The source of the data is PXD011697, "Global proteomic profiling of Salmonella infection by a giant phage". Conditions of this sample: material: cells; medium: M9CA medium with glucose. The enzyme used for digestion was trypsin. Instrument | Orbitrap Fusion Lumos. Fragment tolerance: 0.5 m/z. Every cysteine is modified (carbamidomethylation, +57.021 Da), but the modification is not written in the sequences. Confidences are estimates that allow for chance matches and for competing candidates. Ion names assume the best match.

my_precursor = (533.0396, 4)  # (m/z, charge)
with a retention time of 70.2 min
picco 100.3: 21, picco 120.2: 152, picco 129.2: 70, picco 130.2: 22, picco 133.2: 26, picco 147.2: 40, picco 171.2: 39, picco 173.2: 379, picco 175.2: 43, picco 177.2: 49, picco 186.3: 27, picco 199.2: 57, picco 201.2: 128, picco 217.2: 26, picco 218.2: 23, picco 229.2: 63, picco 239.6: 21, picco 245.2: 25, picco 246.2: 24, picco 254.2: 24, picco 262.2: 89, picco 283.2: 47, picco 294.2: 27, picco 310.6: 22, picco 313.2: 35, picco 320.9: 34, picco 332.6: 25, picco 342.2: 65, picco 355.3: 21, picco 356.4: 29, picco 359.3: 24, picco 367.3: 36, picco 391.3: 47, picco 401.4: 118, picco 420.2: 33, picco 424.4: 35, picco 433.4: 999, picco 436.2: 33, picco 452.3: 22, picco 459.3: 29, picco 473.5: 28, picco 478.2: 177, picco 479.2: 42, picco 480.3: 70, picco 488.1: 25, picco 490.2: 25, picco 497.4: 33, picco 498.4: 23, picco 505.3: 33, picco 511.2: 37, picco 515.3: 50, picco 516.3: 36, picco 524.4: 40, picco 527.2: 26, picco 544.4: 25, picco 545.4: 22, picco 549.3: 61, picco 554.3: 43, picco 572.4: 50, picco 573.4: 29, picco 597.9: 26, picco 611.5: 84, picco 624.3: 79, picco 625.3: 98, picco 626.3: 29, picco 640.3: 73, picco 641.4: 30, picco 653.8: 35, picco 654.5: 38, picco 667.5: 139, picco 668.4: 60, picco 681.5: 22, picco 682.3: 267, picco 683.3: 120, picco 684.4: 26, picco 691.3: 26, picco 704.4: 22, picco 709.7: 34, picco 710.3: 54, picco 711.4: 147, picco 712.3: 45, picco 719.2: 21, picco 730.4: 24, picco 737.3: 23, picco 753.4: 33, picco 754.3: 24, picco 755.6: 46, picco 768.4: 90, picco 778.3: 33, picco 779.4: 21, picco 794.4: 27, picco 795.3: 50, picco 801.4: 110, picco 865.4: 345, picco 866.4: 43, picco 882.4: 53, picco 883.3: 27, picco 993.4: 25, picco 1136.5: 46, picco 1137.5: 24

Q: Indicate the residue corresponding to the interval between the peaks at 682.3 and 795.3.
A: Gap: 113.0 | Match: leucine or isoleucine (L/I) | Residue mass: 113.1

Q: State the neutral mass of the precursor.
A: Multiplying (m/z − 1.00728) by 4 gives a neutral mass of 2128.129 Da.

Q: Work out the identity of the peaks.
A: 175.2 y1; 262.2 y2; 391.3 y3; 478.2 y4; 625.3 y5; 682.3 y6; 795.3 y7; 1136.5 y10; 254.2 b2; 367.3 b3; 480.3 b4; 640.3 b5; 711.4 b6; 865.4 b8; 433.4 b8^2; 993.4 b9; 611.5 b11^2; 120.2 immonium F; 479.2 y4+i; 626.3 y5+i; 641.4 b5+i; 683.3 y6+i; 712.3 b6+i; 866.4 b8+i; 1137.5 y10+i

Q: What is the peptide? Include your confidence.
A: RPLLCAPGKPMLLGFSESR
Probability correct: 99%
Alternatives: none close

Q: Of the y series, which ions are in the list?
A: y1, y2, y3, y4, y5, y6, y7 and y10.

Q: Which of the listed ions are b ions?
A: b2, b3, b4, b5, b6, b8, b9 and b11.